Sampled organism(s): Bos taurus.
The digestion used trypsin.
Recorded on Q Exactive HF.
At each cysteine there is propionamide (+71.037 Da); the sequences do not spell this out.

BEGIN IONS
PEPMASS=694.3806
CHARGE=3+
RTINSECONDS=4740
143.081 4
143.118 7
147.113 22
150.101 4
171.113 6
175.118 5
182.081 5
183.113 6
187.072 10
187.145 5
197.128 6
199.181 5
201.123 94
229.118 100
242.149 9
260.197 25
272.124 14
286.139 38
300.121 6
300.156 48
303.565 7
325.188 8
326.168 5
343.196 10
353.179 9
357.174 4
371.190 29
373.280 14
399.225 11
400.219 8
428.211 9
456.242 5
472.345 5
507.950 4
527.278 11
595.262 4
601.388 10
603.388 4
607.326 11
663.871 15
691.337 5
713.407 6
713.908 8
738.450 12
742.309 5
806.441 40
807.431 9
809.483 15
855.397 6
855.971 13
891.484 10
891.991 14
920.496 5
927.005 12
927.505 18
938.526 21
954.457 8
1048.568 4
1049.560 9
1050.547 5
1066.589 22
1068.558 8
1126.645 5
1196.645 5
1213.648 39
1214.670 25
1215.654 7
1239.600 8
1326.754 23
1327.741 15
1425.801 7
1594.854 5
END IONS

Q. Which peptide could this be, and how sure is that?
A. {"VEAAVGEVLFQEAHEVILK": "very strong, 99%"}

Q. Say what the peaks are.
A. 147.113 [y1], 260.197 [y2], 373.280 [y3], 187.145 [y3^2], 472.345 [y4], 601.388 [y5], 738.450 [y6], 809.483 [y7], 938.526 [y8], 1066.589 [y9], 1213.648 [y10], 607.326 [y10^2], 1326.754 [y11], 663.871 [y11^2], 1425.801 [y12], 713.407 [y12^2], 806.441 [y14^2], 855.971 [y15^2], 891.484 [y16^2], 927.005 [y17^2], 229.118 [b2], 300.156 [b3], 371.190 [b4], 527.278 [b6], 1048.568 [y9-H2O], 1049.560 [y9-NH3], 1196.645 [y10-NH3], 1594.854 [y14-NH3], 353.179 [b4-H2O], 201.123 [a2], 343.196 [a4], 143.081 [AA internal], 143.118 [AV-CO internal], 171.113 [AV internal], 187.072 [GE internal], 242.149 [AAV internal], 272.124 [EAA internal], 286.139 [VGE internal], 357.174 [AVGE internal], 399.225 [GEVL internal], 713.908 [y12^2 iso1], 891.991 [y16^2 iso1], 927.505 [y17^2 iso1]